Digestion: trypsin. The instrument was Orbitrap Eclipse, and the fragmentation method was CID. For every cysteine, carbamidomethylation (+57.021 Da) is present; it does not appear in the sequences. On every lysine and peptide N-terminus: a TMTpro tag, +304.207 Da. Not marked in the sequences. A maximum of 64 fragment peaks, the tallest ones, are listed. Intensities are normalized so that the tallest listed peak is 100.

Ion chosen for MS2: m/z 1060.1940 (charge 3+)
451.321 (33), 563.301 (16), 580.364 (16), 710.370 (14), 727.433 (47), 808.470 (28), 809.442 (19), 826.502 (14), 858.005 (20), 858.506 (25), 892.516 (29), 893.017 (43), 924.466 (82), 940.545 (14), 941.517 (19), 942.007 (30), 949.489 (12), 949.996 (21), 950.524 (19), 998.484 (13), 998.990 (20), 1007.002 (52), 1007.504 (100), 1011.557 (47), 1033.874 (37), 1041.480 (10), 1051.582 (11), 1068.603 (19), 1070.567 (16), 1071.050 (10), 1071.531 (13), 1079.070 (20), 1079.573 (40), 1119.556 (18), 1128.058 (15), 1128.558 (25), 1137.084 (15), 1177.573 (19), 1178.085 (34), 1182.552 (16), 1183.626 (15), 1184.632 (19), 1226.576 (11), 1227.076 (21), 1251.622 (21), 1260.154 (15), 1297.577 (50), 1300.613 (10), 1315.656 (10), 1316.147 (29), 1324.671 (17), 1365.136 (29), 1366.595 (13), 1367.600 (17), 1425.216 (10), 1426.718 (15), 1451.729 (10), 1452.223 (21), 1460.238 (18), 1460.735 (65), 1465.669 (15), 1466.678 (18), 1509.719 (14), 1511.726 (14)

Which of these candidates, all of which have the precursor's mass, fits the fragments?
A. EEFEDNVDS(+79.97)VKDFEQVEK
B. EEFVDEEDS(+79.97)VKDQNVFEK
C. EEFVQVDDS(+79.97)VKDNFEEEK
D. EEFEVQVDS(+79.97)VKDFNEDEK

Candidate B. b and y ions matched in the spectrum: 4 for A, 18 for B, 5 for C and 6 for D.

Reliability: very high
What each peak is: 451.32 y1, 563.30 b2, 580.36 y2, 710.37 b3, 727.43 y3, 808.47 y8 2+, 809.44 b4, 826.50 y4, 858.01 y9 2+, 858.51 y9 2+ isotope, 892.52 y10-H3PO4 2+, 893.02 y10-H3PO4 2+ isotope, 924.47 b5, 940.55 y5, 949.49 b11-H3PO4 2+, 950.00 b11-H3PO4 2+ isotope, 998.48 b11 2+, 998.99 b11 2+ isotope, 1007.00 b12-H3PO4 2+, 1007.50 b12-H3PO4 2+ isotope, 1051.58 y6-NH3, 1068.60 y6, 1079.07 y13-H3PO4 2+, 1079.57 y13-H3PO4 2+ isotope, 1119.56 y13-NH3 2+, 1128.06 y13 2+, 1128.56 y13 2+ isotope, 1182.55 b7, 1183.63 y7, 1184.63 y7 isotope, 1226.58 b15 2+, 1227.08 b15 2+ isotope, 1297.58 b8, 1315.66 b17-H3PO4 2+, 1316.15 b17-H3PO4 2+ isotope, 1366.60 b9-H3PO4, 1367.60 b9-H3PO4 isotope, 1465.67 b10-H3PO4, 1466.68 b10-H3PO4 isotope